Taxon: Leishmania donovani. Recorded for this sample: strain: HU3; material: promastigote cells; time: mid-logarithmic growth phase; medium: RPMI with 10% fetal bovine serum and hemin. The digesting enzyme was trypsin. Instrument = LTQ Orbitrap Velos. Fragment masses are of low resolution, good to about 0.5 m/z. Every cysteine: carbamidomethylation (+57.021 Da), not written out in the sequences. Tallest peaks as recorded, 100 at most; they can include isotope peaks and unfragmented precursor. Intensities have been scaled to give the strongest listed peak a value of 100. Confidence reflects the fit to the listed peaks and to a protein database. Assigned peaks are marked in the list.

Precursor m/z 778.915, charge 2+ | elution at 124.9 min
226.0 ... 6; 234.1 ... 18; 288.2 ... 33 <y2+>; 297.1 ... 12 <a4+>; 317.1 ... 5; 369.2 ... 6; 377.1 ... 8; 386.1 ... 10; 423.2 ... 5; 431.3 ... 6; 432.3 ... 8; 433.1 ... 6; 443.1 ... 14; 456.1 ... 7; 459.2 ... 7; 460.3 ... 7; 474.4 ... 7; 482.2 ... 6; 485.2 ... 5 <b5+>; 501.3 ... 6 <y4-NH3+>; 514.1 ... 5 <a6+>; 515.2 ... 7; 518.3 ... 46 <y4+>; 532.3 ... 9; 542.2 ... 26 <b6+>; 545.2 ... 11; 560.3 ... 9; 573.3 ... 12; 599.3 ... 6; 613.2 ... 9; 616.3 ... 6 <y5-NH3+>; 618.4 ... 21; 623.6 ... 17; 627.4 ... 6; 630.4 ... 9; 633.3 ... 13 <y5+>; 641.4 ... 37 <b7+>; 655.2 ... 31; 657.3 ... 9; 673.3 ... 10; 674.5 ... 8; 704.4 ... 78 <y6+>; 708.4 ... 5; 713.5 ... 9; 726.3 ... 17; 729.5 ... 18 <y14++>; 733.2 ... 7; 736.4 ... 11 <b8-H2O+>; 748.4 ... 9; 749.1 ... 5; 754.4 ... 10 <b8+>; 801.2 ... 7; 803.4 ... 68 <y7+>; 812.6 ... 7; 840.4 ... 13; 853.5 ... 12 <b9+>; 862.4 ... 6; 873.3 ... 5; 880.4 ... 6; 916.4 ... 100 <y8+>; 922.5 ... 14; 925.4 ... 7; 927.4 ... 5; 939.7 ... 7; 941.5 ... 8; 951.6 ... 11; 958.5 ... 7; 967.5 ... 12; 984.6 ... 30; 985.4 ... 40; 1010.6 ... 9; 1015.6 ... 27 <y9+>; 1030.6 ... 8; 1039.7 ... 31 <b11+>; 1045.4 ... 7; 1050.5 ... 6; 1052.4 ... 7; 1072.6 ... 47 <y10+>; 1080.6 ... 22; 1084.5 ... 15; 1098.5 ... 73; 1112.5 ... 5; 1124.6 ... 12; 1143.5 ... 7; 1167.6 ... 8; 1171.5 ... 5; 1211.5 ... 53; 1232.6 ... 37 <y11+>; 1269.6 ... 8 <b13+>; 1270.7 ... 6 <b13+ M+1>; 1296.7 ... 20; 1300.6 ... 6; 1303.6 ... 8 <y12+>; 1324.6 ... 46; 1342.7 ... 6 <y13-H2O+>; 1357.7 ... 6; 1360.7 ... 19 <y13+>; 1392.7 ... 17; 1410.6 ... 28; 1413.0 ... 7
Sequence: VPGACGVLVADTELR (confidence 0.99)
PTMs: only the fixed ones
Calculated monoisotopic mass: 1555.8028 Da
Explained intensity: 43%
Cleavages seen: 12 of 14
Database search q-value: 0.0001
Observed mass: 1555.815 Da
Order taken from the database: T12-E13, L14-R15